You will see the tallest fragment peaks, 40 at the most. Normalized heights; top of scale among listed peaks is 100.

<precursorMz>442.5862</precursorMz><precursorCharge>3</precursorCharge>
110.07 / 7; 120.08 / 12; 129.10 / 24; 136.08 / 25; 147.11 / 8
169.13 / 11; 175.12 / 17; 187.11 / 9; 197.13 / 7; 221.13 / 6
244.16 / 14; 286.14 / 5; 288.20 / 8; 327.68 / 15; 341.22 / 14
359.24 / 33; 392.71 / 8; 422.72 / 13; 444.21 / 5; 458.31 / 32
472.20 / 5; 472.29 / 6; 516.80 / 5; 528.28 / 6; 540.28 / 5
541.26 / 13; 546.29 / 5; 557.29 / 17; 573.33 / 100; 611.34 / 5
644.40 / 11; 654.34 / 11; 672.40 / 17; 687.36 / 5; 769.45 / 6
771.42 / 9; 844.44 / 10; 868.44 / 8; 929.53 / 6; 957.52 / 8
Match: LKEGEPVDVAIR
Assignment confidence: 99%
Modified residues: none
Formula: C58H100N16O19
Bond coverage: 7 of 11
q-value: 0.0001
Precursor neutral mass: 1324.737 Da
Peak assignments: int. PV-CO 169.13, y1 175.12, int. PV 197.13, int. DVA 286.14, y2 288.20, b6^2 327.68, y3 359.24, int. KEGE 444.21, y4 458.31, b5 557.29, y5 573.33, b6 654.34, y6 672.40, y7 769.45, b8 868.44

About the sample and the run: Protease for the digest: trypsin. The instrument in this experiment was LTQ Orbitrap; ions were fragmented by HCD.